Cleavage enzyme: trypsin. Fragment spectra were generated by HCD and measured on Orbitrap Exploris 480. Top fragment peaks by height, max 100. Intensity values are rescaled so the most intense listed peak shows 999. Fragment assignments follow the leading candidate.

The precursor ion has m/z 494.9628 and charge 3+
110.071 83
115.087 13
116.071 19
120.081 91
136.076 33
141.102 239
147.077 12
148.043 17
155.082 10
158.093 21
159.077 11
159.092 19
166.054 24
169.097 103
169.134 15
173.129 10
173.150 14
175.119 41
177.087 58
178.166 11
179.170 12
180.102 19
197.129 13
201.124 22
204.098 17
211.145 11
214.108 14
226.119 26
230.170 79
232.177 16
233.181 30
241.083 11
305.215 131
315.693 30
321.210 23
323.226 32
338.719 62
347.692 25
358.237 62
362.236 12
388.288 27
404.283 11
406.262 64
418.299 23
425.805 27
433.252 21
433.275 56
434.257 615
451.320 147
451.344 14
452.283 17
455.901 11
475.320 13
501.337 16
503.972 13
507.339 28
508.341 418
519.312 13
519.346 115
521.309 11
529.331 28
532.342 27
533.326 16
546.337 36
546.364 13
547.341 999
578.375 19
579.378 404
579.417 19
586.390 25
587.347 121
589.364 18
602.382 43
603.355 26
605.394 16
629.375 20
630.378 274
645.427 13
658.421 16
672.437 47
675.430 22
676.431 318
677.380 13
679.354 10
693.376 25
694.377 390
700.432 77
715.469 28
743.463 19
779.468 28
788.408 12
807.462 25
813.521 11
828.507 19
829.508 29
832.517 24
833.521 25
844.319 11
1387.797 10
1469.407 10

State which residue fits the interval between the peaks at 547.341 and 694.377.
The match is methionine (M) with oxidation: gap 147.036, residue mass 147.035.

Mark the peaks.
451.320 = y1 | 508.341 = y2 | 579.378 = y3 | 676.431 = y4 | 338.719 = y4^2 | 434.257 = b1 | 547.341 = b2 | 694.377 = b3 | 807.462 = b4 | 658.421 = y4-18 | 529.331 = b2-18 | 630.378 = b3-64 | 743.463 = b4-64 | 406.262 = a1 | 519.346 = a2 | 779.468 = a4 | 141.102 = internal PA-28 | 169.097 = internal PA | 211.145 = internal IP | 226.119 = internal PAG | 305.215 = whole tag

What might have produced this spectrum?
[TMTpro]-EIM[Oxidation]IPAGK[TMTpro] (confidence 99%)